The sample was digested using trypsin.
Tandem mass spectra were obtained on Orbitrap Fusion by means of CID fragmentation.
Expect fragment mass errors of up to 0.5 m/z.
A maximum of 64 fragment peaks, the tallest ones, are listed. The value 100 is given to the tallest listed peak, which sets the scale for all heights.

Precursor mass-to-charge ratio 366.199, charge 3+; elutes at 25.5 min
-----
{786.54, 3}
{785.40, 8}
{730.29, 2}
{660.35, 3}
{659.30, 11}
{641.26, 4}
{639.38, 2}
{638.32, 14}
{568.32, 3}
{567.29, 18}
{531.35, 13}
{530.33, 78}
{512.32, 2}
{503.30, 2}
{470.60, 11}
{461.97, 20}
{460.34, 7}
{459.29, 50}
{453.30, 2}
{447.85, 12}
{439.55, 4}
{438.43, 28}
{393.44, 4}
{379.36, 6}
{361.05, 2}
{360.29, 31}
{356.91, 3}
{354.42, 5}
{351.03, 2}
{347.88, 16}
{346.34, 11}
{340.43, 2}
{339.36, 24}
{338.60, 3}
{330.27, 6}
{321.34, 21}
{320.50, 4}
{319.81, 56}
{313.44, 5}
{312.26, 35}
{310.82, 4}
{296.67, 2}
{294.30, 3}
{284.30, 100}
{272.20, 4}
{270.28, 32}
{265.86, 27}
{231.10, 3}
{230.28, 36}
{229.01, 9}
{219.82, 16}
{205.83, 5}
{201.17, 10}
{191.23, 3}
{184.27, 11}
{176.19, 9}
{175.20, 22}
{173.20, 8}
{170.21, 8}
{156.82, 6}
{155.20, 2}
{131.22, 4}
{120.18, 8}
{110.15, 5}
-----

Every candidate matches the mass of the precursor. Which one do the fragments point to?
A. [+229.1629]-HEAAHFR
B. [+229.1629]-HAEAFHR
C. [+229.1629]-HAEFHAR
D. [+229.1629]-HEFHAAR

[+229.1629]-HAEAFHR, listed as B. b and y ions with a match: 12 for A, 20 for B, 12 for C and 4 for D.

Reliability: confident
Labelled peaks: immonium H at 110.15, immonium F at 120.18, y1 at 175.20, b1 2+ at 184.27, b2 2+ at 219.82, y3 2+ at 230.28, y4 2+ at 265.86, b3 2+ at 284.30, y2-H2O at 294.30, y2 at 312.26, b4 2+ at 319.81, y5-H2O 2+ at 321.34, y5 2+ at 330.27, a1 at 339.36, prec-H2O 3+ at 360.29, b5 2+ at 393.44, b2 at 438.43, b2 isotope at 439.55, y3 at 459.29, y3 isotope at 460.34, b6 2+ at 461.97, y4 at 530.33, y4 isotope at 531.35, b3 at 567.29, b3 isotope at 568.32, b4 at 638.32, b4 isotope at 639.38, y5 at 659.30, y5 isotope at 660.35, b5 at 785.40, b5 isotope at 786.54